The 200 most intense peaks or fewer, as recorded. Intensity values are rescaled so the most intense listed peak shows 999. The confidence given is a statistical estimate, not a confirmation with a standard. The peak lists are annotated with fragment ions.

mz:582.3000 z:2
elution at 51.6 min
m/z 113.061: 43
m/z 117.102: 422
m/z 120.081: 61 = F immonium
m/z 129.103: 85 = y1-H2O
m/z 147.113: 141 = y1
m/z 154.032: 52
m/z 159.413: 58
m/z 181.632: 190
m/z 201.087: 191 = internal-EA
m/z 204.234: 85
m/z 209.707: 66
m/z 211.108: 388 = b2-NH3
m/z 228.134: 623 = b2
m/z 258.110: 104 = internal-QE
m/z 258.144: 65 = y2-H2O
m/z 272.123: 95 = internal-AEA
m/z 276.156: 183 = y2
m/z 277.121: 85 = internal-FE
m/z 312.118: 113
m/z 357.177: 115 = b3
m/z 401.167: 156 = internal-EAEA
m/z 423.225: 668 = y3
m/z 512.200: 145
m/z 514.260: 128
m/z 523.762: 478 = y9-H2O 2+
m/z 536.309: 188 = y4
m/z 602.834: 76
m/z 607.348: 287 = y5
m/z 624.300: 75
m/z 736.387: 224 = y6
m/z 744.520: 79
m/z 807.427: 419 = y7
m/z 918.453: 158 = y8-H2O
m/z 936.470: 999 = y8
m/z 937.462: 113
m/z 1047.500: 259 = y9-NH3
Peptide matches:
- VQEAEAIFEK, 0.99
Elemental formula: C52H82N12O18 | Precursor mass error: -1.3 ppm | Share of listed intensity explained: 78% | Bond coverage: 8 of 9 | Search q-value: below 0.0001 | Order not shown by the fragments: V1-Q2

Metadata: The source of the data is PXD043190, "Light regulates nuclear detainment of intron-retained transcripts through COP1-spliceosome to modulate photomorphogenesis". The sample was sourced from Arabidopsis thaliana. Digestion: trypsin. Run on Orbitrap Fusion, fragmented with HCD.